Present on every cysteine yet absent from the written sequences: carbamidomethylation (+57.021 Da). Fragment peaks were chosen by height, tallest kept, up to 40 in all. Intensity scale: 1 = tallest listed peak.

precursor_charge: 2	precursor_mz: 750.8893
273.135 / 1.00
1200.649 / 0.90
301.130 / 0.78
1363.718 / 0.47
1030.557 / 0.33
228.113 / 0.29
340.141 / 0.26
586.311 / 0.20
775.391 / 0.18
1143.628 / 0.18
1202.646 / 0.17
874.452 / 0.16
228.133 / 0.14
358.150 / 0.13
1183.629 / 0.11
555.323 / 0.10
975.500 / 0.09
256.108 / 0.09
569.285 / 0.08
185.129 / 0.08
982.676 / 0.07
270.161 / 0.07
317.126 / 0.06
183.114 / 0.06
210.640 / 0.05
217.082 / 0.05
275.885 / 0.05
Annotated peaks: 273.135 [a2]; 1200.649 [y11]; 301.130 [b2]; 1363.718 [y12]; 1030.557 [y9]; 340.141 [b3-H2O]; 586.311 [y4-H2O]; 775.391 [y6]; 1143.628 [y10]; 874.452 [y7]; 228.133 [internal LN]; 358.150 [b3]; 1183.629 [y11-NH3]; 317.126 [internal NW(+15.99)]
Sequence: HYGLGVVGNW(+15.99)LNR, probability 0.70

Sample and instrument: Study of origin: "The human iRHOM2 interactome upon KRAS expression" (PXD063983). The sample comes from Homo sapiens. Sample conditions: material: cells (anti-HA immunoprecipitate); genotype: HA-iRhom2 wild type; treatment: GFP control; medium: DMEM high glucose with 10% FBS; extract: anti-HA pull-down, on-bead tryptic digest. Digestion was done with trypsin. For these measurements the instrument was Q Exactive and fragmentation was done by HCD.